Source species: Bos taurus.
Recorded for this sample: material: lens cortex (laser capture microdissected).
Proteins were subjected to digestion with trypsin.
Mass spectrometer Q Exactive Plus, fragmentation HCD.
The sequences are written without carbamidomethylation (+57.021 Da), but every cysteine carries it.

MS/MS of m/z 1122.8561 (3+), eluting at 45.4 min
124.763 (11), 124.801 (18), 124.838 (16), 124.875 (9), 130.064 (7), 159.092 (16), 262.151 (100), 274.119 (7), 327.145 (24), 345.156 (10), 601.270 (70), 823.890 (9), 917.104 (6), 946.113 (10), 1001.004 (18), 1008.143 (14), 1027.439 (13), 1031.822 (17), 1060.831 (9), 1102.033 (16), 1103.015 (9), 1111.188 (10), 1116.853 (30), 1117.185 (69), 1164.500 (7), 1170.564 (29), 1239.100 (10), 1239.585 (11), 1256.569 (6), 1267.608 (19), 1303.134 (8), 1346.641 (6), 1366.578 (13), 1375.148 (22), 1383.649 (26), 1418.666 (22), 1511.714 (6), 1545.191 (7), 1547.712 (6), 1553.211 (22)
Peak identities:
- y2 +SR, 262.151
- y5 +HSD, 601.270
- y11, 1256.569
- y14^2 +SFR, 823.890
- y17^2 +QLL, 1001.004
- y19^2 +SD, 1102.033
- y20^2 +H, 1170.564
- y21^2 +H, 1239.100
- y22^2 +G, 1267.608
- y23^2 +A, 1303.134
- y24^2 +S, 1346.641
- y25^2 +G, 1375.148
- y26^2 +S, 1418.666
- y27^2 +W, 1511.714
- y27^3, 1008.143
- y28^3 +A, 1031.822
- y29^3 +S, 1060.831
- b2 +WS, 274.119
- b3 +A, 345.156
- b10, 1027.439
- b11 +H, 1164.500
- b25^2, 1383.649
- b28^2 +HSD, 1553.211
- b3-18, 327.145
- parent-18^3, 1116.853
- parent-17^3, 1117.185
- immonium W, 159.092
Putative peptide: WSAWSGSAGHHSDQLLSFRPVLCAN(deam)HSDSR
Confidence: very strong, 98%
Error: +2.4 ppm | Bond coverage: 16 of 29 | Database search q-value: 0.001 | Source protein: Beta-crystallin A2 (CRYBA2, P26444) | Residues: 78-107 | Order not fixed by the main ion series: S12-D13, Q14-L16, S17-R19, P20-N25, H26-D28, S29-R30